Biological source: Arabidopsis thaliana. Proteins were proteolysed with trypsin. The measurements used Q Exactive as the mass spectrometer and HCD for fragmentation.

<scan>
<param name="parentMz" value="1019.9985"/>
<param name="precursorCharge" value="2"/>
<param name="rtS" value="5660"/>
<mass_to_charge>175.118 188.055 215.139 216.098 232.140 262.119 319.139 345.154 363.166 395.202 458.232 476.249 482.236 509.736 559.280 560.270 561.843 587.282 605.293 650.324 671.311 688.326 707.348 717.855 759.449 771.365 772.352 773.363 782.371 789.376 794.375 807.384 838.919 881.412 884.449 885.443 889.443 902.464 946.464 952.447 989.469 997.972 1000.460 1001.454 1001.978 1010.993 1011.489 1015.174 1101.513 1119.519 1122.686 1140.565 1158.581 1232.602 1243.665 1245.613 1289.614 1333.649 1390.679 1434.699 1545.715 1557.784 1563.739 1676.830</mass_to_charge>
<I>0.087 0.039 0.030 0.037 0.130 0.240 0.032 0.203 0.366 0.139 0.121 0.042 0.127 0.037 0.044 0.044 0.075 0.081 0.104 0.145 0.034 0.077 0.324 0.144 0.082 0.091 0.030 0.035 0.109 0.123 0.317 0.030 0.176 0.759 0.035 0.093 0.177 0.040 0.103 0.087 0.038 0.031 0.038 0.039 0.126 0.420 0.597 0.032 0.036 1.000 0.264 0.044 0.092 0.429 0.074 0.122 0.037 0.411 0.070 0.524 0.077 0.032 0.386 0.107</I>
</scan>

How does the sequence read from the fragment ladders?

Neutral precursor mass: 2037.982 Da, from m/z 1019.9985 at charge 2+.

Take water plus a proton (19.018) as the start and read the y series from the C-terminus:
y1 175.118: +156.100 = R
y2 232.140: +57.022 = G
y3 395.202: +163.062 = Y
y4 482.236: +87.034 = S
y6 650.324: +168.088 = possibly A + P (order not shown)
y7 707.348: +57.024 = G
y8 794.375: +87.027 = S
y9 881.412: +87.037 = S
y11 1119.519: +238.107 = possibly H + T (order not shown)
y12 1232.602: +113.083 = L/I
y13 1333.649: +101.047 = T
y14 1434.699: +101.050 = T
y15 1563.739: +129.040 = E
y16 1676.830: +113.091 = L/I
The whole peptide (MH+) lies 362.16 above the last y ion, matching a gap (residues unknown)

b ladder as read from the N-terminus, with a proton (1.007) as the base:
b2 262.119: +261.112 = possibly F + N (order not shown)
b3 363.166: +101.047 = T
b4 476.249: +113.083 = L/I
b5 605.293: +129.044 = E
b7 807.384: +202.091 = possibly A + M, or C + V, or T + T (order not shown)
b 1158.581: +351.197 = a gap (residues unknown)
b 1245.613: +87.032 = S

What the steps support is <gap 261.112>TLETTL<gap 238.107>SSG<gap 168.088>SYGR; they leave the rest open. Any L could be I.

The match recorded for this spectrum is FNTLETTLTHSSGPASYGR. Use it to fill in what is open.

- FN: calculated 261.111, observed 261.112
- TH: calculated 238.107, observed 238.107
- PA: calculated 168.090, observed 168.088
Total: 2037.976 Da calculated, 2037.982 Da from the precursor.

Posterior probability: 99%
Annotation:
  175.118 y(1)
  232.140 y(2)
  395.202 y(3)
  482.236 y(4)
  650.324 y(6)
  707.348 y(7)
  794.375 y(8)
  881.412 y(9)
  509.736 y(10)++
  1119.519 y(11)
  560.270 y(11)++
  1232.602 y(12)
  1333.649 y(13)
  1434.699 y(14)
  717.855 y(14)++
  1563.739 y(15)
  782.371 y(15)++
  1676.830 y(16)
  838.919 y(16)++
  889.443 y(17)++
  946.464 y(18)++
  262.119 b(2)
  363.166 b(3)
  476.249 b(4)
  605.293 b(5)
  807.384 b(7)
  1158.581 b(10)
  1245.613 b(11)
  1557.784 b(15)
  1000.460 y(10)-H2O
  1001.454 y(10)-NH3
  1101.513 y(11)-H2O
  1545.715 y(15)-H2O
  773.363 y(15)-H2O++
  345.154 b(3)-H2O
  458.232 b(4)-H2O
  587.282 b(5)-H2O
  688.326 b(6)-H2O
  789.376 b(7)-H2O
  902.464 b(8)-H2O
  1140.565 b(10)-H2O
  1010.993 precursor-H2O++
  1011.489 precursor-NH3++
  215.139 int TL
  216.098 int NT